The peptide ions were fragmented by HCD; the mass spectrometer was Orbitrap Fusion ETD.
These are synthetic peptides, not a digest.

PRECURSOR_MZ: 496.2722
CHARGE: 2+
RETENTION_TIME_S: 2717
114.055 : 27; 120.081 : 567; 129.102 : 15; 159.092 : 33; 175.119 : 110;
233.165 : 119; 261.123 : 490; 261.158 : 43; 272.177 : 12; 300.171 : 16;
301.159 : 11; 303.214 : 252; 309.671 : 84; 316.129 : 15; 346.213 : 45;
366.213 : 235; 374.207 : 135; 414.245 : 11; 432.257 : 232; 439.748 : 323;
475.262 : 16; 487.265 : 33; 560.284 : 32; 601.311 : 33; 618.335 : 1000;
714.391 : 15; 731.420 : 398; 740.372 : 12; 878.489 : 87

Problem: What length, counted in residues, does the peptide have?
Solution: 7 amino acid residues.

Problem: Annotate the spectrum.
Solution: b1 114.06 | Imm-F 120.08 | Imm-W 159.09 | y1 175.12 | internal FL-CO 233.17 | b2 261.12 | internal FL 261.16 | internal LW-CO 272.18 | internal LW 300.17 | y4-NH3++ 301.16 | y2 303.21 | y4++ 309.67 | internal WE 316.13 | a3 346.21 | y5++ 366.21 | b3 374.21 | y3-H2O 414.25 | y3 432.26 | y6++ 439.75 | parent-H2O++ 487.27 | b4 560.28 | y4-NH3 601.31 | y4 618.34 | y5-NH3 714.39 | y5 731.42 | y6 878.49

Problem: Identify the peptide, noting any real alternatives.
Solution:
* (ac)-AFLWEKR, 0.85